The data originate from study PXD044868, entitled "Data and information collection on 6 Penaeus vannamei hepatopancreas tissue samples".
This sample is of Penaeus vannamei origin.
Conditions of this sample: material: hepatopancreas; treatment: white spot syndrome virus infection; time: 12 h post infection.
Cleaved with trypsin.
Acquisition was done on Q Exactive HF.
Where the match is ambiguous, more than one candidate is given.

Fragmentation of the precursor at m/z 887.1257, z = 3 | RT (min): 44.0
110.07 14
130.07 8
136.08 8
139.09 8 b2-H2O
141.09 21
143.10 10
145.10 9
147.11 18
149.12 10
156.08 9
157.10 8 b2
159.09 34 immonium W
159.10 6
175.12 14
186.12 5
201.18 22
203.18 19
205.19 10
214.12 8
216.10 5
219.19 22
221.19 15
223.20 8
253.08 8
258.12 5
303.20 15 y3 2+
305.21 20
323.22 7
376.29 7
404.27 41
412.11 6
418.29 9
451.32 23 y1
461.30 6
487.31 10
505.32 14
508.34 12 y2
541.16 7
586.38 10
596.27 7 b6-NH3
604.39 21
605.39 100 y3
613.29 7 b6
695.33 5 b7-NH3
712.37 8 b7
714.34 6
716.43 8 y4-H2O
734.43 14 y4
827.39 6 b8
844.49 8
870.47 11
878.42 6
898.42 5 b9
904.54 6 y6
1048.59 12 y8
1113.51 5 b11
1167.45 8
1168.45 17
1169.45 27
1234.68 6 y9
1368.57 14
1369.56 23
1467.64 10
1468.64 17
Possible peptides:
1) VGVDQNVDASQVNVWGSGLEPGK[iTRAQ8plex] (very high, 99%)
Mods: an iTRAQ 8-plex tag on K23
Calculated monoisotopic mass: 2658.3556 Da
Precursor mass error: -0.1 ppm
Intensity explained: 34%
Bonds covered: 13 of 22
From protein: Putative filamin-A isoform X3 (C7M84_021887, A0A423U897)
Location: 912-934
Organism: Penaeus vannamei